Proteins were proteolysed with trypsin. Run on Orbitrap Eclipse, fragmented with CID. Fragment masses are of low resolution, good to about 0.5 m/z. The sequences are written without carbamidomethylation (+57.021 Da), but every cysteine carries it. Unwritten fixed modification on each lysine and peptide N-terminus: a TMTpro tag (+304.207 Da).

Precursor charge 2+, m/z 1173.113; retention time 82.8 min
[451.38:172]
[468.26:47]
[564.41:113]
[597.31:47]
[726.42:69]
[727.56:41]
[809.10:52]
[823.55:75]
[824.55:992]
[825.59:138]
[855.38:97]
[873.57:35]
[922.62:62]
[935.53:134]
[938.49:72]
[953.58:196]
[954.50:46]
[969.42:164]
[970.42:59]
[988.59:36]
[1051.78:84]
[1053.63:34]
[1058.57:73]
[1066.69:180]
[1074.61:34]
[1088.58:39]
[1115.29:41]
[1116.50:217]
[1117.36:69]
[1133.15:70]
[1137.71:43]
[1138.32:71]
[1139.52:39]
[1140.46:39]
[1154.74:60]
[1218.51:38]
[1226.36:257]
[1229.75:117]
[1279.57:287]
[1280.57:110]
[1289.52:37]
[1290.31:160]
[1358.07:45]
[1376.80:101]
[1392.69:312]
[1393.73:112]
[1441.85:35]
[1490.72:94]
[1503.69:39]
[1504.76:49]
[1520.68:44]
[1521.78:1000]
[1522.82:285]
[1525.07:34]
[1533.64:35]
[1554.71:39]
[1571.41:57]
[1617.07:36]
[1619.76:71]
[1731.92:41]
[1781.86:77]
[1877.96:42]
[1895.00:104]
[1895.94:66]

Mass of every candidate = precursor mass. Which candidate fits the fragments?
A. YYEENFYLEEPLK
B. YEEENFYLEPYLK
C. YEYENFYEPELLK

Answer: B
Tally of matched b and y ions: 6 for A, 21 for B and 7 for C.

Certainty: almost certain
Explained peaks: y1 at 451.38; y2 at 564.41; y4 at 824.55; y5 at 953.58; y6 at 1066.69; y7 at 1229.75; y8 at 1376.80; y9 at 1490.72; y10 at 1619.76; b1 at 468.26; b2 at 597.31; b3 at 726.42; b4 at 855.38; b5 at 969.42; b6 at 1116.50; b7 at 1279.57; b8 at 1392.69; b9 at 1521.78; b11 at 1781.86; b12 at 1895.00; y5-H2O at 935.53; y11-NH3 at 1731.92; b9-H2O at 1503.69; b9-NH3 at 1504.76; a6 at 1088.58; y4 iso1 at 825.59; y5 iso1 at 954.50; b5 iso1 at 970.42; b6 iso1 at 1117.36; b7 iso1 at 1280.57; b8 iso1 at 1393.73; b9 iso1 at 1522.82; b12 iso1 at 1895.94